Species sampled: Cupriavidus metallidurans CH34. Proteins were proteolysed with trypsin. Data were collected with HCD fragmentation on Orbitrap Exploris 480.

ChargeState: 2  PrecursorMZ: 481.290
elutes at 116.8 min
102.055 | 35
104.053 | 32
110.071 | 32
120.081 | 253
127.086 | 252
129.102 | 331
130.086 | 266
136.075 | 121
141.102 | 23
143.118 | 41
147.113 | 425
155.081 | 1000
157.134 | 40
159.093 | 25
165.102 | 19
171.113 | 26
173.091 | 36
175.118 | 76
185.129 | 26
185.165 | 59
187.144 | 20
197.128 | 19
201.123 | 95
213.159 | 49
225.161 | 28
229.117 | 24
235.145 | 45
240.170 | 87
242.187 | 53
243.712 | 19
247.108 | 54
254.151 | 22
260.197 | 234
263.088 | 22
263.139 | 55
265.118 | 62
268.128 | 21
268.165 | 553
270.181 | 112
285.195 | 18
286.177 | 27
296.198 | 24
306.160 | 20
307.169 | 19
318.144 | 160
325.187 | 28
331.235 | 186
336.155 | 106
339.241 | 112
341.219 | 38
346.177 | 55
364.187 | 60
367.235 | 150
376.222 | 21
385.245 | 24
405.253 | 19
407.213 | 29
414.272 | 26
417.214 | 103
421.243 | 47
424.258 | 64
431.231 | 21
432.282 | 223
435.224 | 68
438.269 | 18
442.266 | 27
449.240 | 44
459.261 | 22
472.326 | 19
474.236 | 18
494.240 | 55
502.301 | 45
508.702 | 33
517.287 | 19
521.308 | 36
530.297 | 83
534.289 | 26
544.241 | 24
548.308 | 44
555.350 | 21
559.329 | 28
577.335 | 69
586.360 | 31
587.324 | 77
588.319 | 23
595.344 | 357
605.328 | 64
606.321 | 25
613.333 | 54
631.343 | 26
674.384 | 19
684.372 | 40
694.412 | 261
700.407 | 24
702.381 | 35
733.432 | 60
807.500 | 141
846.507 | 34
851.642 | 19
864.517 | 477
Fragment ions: 147.113 = y1 +K, 260.197 = y2 +L, 331.235 = y3 +A, 432.282 = y4 +T, 595.344 = y5 +Y, 694.412 = y6 +V, 807.500 = y7 +L, 864.517 = y8 +G, 155.081 = b2 +PG, 268.165 = b3 +L, 367.235 = b4 +V, 530.297 = b5 +Y, 631.343 = b6 +T, 702.381 = b7 +A, 129.102 = y1-H2O, 130.086 = y1-NH3, 242.187 = y2-H2O, 414.272 = y4-H2O, 577.335 = y5-H2O, 846.507 = y8-H2O, 613.333 = b6-H2O, 684.372 = b7-H2O, 127.086 = a2, 240.170 = a3, 339.241 = a4, 502.301 = a5, 674.384 = a7, 143.118 = int(GL-CO), 157.134 = int(AL-CO), 171.113 = int(GL), 173.091 = int(TA), 185.129 = int(AL), 185.165 = int(LV-CO), 213.159 = int(LV), 235.145 = int(VY-CO), 247.108 = int(YT-H2O), 263.139 = int(VY), 265.118 = int(YT), 270.181 = int(GLV), 286.177 = int(TAL), 318.144 = int(YTA-H2O), 336.155 = int(YTA), 346.177 = int(VYT-H2O), 364.187 = int(VYT), 376.222 = int(LVY), 435.224 = int(VYTA), 449.240 = int(YTAL), 136.075 = imm(Y)
Putative peptide: PGLVYTALK - 99%
Chemical formula: C46H76N10O12; Calculated monoisotopic mass: 960.5644 Da; Share of listed intensity explained: 78%; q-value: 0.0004; Protein: Substrate-binding region of ABC-type glycine betaine transport system: QATfamily (Rmet_0800, Q1LQ90); Taxon: Cupriavidus metallidurans; Stretches of unproven order: none